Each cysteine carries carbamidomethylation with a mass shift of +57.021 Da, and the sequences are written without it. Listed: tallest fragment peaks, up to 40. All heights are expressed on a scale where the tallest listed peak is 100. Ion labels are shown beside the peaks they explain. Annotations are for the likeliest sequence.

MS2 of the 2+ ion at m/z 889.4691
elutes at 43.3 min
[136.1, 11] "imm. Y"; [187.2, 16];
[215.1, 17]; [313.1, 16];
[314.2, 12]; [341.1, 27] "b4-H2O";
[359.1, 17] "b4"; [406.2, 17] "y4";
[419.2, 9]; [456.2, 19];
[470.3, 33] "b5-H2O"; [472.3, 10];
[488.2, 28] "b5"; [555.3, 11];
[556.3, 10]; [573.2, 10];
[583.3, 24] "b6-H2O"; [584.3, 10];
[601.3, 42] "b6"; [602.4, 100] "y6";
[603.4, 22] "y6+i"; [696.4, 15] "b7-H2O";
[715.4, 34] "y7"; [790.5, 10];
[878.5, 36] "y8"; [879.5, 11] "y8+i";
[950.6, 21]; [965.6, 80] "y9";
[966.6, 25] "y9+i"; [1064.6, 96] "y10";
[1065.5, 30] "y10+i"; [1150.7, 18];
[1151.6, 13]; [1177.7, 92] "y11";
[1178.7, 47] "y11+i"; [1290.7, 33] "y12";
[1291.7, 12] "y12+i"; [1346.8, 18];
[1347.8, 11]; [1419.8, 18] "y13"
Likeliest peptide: ETGAEIIVSYLPVGSDK, 0.99
Modified residues: none
Formula: C79H128N18O28
Monoisotopic mass: 1776.9145 Da
Precursor error: +5.1 ppm
Cleavages seen: 9 of 16
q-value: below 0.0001
Source protein: Myo-inositol-1-phosphate synthase (Nmar_0649, A9A3B6)
Protein positions: 132-148

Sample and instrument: Source species: Nitrosopumilus maritimus SCM1. The sample: strain: SCM1; material: whole cells; medium: trace metal clean medium with 1 mM ammonia. The enzyme used for digestion was trypsin. The spectra were recorded on Orbitrap Fusion. Expect fragment mass errors of up to 0.5 m/z.